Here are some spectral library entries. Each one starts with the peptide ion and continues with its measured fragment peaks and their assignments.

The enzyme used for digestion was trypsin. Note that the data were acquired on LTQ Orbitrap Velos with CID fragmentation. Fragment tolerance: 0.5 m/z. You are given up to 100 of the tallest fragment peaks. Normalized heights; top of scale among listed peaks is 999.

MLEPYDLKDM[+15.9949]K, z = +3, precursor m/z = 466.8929
(147.11, 42) y1
(172.07, 47)
(185.18, 46)
(213.08, 61)
(217.08, 237) a2
(245.08, 177) b2
(260.17, 70)
(262.07, 179)
(292.75, 151)
(294.07, 136) y2
(325.71, 221) y5^2+
(341.54, 53)
(360.42, 43)
(361.15, 347)
(362.14, 48)
(367.00, 42)
(373.11, 357)
(374.22, 112)
(375.22, 65)
(391.77, 70)
(399.00, 54)
(402.46, 591)
(404.23, 55)
(405.97, 47)
(408.62, 65)
(409.49, 118)
(411.55, 65)
(416.42, 67)
(417.40, 93)
(423.45, 46)
(424.40, 64)
(425.65, 114)
(432.24, 56)
(433.47, 53)
(434.47, 725)
(435.30, 50)
(439.41, 44)
(441.33, 93)
(444.59, 48)
(445.61, 70)
(446.26, 102)
(447.26, 44)
(448.28, 91)
(449.14, 133)
(450.08, 94)
(450.99, 222)
(452.05, 42)
(453.03, 42)
(454.76, 701)
(457.59, 879)
(458.40, 305)
(460.21, 245)
(472.32, 143)
(473.37, 40)
(508.31, 40)
(513.35, 536) y8^2+
(517.30, 71)
(520.67, 55)
(536.65, 41)
(542.17, 52)
(549.20, 97)
(550.14, 79)
(553.29, 124) b9^2+
(553.97, 50)
(559.29, 111)
(560.11, 51)
(561.19, 50)
(568.89, 999)
(570.00, 55)
(571.43, 634)
(572.47, 203)
(577.90, 999) y9^2+
(584.41, 246)
(585.51, 114)
(597.17, 70)
(598.17, 46)
(606.55, 52)
(616.48, 40)
(634.41, 883) y10^2+ or b5
(635.58, 52)
(656.36, 40)
(670.50, 288)
(671.56, 137)
(672.38, 94)
(682.36, 112)
(683.31, 41)
(686.40, 47)
(687.48, 58)
(689.36, 48)
(690.53, 71)
(719.37, 241)
(720.42, 88)
(744.37, 74)
(745.43, 67)
(749.29, 62) b6
(768.42, 52)
(784.57, 69)
(785.49, 119)
(795.48, 73)
(796.47, 40)
Estimated probability: 0.95

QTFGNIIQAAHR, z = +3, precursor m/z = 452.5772
(140.04, 13)
(175.07, 39) y1
(184.13, 12)
(185.13, 15)
(207.14, 12)
(213.10, 20)
(227.02, 11)
(227.69, 21)
(235.08, 19)
(242.21, 20)
(282.91, 86)
(283.79, 14)
(291.68, 73)
(299.49, 11)
(308.17, 39)
(312.26, 40) y2
(313.26, 15)
(314.29, 28)
(322.19, 44)
(322.88, 11)
(330.94, 12)
(342.20, 40)
(348.31, 167) y6^2+
(355.47, 17)
(356.31, 17)
(360.15, 17)
(364.66, 12)
(365.37, 14)
(370.37, 29)
(371.08, 15)
(376.29, 374) y10^3+
(378.81, 113) b7-H2O^2+
(381.01, 11)
(383.31, 81) y3
(387.95, 13)
(402.47, 11)
(404.53, 133) y7^2+ or y11-NH3^3+
(405.33, 48)
(407.57, 17)
(408.32, 15)
(410.14, 31)
(417.27, 24) b4-NH3
(426.48, 38)
(431.48, 14)
(432.28, 25)
(434.08, 33) b4
(435.20, 67)
(437.49, 24)
(440.94, 999)
(441.64, 55)
(442.95, 56)
(443.94, 22)
(446.61, 174) p-H2O^3+
(455.36, 16)
(461.72, 53) y8^2+
(462.39, 19)
(471.72, 11)
(478.44, 58)
(480.04, 18)
(482.00, 31)
(485.89, 32)
(490.44, 596) y9^2+
(491.64, 19)
(495.66, 12)
(507.47, 11)
(510.42, 12)
(524.91, 65)
(530.35, 81) b5-H2O
(531.28, 41)
(537.42, 38)
(540.52, 13)
(548.54, 16)
(554.72, 14)
(555.48, 27)
(564.00, 406) y10^2+
(565.16, 47)
(566.04, 12)
(568.29, 16)
(582.39, 460) y5
(583.39, 86) y5 iso1
(588.41, 11)
(591.43, 14)
(598.60, 17)
(605.74, 24)
(609.46, 13)
(614.51, 41) y11^2+
(641.45, 12)
(642.36, 15)
(643.38, 402)
(644.34, 119)
(645.46, 13)
(660.65, 15)
(661.41, 24) b6
(662.51, 18)
(670.08, 342)
(672.57, 16)
(695.48, 26) y6
(756.48, 113) b7-H2O
(757.47, 37) b7-H2O iso1
(884.49, 21) b8-H2O
Estimated probability: 0.99

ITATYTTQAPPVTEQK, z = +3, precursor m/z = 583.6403
(215.17, 36) b2
(278.02, 30)
(313.23, 33)
(330.86, 251)
(332.03, 25)
(390.88, 27)
(399.81, 999) y7^2+
(404.23, 34) y3
(422.53, 27)
(426.67, 32)
(431.74, 135) b8-H2O^2+
(435.35, 120) y8^2+
(440.53, 63)
(441.28, 30)
(444.61, 31)
(454.38, 34)
(458.18, 52)
(458.88, 24)
(462.52, 42)
(467.34, 143) b9-H2O^2+
(476.32, 466) b9^2+
(477.28, 29)
(487.42, 24)
(488.41, 30)
(490.37, 861) y9-H2O^2+
(491.37, 76)
(499.38, 83) y9^2+
(505.23, 36) y4
(506.26, 64)
(515.47, 27)
(516.40, 28)
(524.48, 91)
(525.23, 37)
(530.07, 41)
(532.38, 41)
(534.65, 24)
(535.56, 25)
(547.50, 26)
(549.73, 50)
(550.37, 111)
(553.29, 27)
(557.36, 45)
(558.39, 25)
(561.49, 25)
(562.46, 52)
(563.50, 44)
(565.53, 120)
(566.41, 130)
(567.48, 52)
(568.36, 74)
(571.73, 246)
(572.46, 71)
(573.41, 29)
(574.60, 341)
(575.35, 134)
(600.58, 59)
(633.39, 30)
(643.53, 28)
(651.36, 27) b6
(660.50, 49)
(673.50, 30)
(675.76, 25)
(681.52, 54)
(682.43, 34)
(700.76, 29)
(701.40, 147) y6
(702.40, 50) y6 iso1
(705.37, 24)
(710.34, 58)
(716.51, 28)
(734.45, 42)
(737.53, 37)
(752.38, 29) b7
(758.57, 35)
(759.52, 31)
(768.11, 133) y14^2+
(769.22, 24)
(775.30, 24)
(781.46, 33)
(798.47, 734) y7
(799.48, 247) y7 iso1
(802.69, 38)
(809.65, 24)
(810.46, 31)
(818.51, 31)
(838.50, 42)
(862.29, 48)
(869.48, 112) y8
(870.54, 33) y8 iso1
(873.53, 42)
(880.42, 176) b8
(881.54, 60) b8 iso1
(924.50, 70)
(925.54, 30)
(933.48, 120) b9-H2O
(934.45, 47)
(951.49, 242) b9
(952.47, 98) b9 iso1
(967.52, 50)
(991.57, 24)
Estimated probability: 0.99